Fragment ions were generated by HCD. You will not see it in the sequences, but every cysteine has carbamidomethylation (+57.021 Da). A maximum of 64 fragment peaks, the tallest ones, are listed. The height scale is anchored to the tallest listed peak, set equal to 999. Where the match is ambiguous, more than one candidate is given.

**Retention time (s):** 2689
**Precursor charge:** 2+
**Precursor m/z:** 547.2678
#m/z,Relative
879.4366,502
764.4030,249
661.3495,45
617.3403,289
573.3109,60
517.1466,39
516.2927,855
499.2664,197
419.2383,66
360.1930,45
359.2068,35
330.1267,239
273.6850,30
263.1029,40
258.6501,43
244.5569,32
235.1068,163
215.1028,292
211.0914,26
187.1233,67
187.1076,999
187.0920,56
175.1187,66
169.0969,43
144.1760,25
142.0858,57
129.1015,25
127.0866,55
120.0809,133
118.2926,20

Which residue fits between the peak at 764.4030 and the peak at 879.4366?
Peak-to-peak difference 115.0336; matches aspartate (D), residue mass 115.0269.

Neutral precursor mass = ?
1092.521 Da, which is the difference m/z − 1.00728 multiplied by 2.

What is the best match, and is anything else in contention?
DVDFTPPFR, confident, 99%

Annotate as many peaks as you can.
120.0809 is imm(F); 175.1187 is y1; 187.1076 is a2; 215.1028 is b2; 235.1068 is internal DF-CO; 258.6501 is y4++; 263.1029 is internal DF; 330.1267 is b3; 419.2383 is y3; 499.2664 is y4-NH3; 516.2927 is y4; 617.3403 is y5; 764.4030 is y6; 879.4366 is y7

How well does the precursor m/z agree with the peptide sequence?
The theoretical value, m/z 547.2693, yields a relative error of -2.7 ppm.

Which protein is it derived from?
Lysine--tRNA ligase (KARS1, Q15046), residues 384 to 392.

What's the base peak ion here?
The signal at m/z 187.1076 is annotated a2: the first 2 residues (DV), charge 1+, minus CO.

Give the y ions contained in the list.
y1, y3, y4, y5, y6 and y7.